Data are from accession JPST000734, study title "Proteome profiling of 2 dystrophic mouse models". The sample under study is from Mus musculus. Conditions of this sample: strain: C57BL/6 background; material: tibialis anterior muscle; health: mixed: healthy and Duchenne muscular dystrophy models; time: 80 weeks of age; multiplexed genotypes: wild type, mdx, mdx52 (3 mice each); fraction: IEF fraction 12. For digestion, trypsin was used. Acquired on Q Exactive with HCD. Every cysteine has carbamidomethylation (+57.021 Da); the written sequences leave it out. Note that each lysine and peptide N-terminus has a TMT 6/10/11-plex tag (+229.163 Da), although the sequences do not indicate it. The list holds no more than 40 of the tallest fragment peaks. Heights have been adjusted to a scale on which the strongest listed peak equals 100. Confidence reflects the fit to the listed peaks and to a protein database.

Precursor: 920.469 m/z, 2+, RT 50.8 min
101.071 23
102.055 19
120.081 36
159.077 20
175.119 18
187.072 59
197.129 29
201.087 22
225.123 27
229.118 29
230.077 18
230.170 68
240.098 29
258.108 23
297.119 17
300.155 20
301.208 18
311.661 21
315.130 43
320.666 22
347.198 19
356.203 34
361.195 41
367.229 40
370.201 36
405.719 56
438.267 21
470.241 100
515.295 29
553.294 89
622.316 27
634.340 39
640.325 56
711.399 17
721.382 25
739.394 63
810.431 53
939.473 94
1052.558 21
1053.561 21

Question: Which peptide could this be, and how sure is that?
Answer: HADSVAELGEQIDNL, probability 0.99

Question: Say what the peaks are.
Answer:
immonium Q 101.071
immonium E 102.055
internal AD-28 159.077
internal AD 187.072
internal AE 201.087
y2-17 229.118
internal DN 230.077
cleaved tag 230.170
internal EQ-18 240.098
internal EQ 258.108
internal GEQ-18 297.119
internal VAE 300.155
internal GEQ 315.130
b1 367.229
b2 438.267
b7(2+) 470.241
b3 553.294
b4-18 622.316
b4 640.325
a5 711.399
b5-18 721.382
b5 739.394
b6 810.431
b7 939.473
b8 1052.558
b8 13C 1053.561

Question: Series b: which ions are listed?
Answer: b1, b2, b3, b4, b5, b6, b7 and b8.

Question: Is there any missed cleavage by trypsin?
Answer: None present.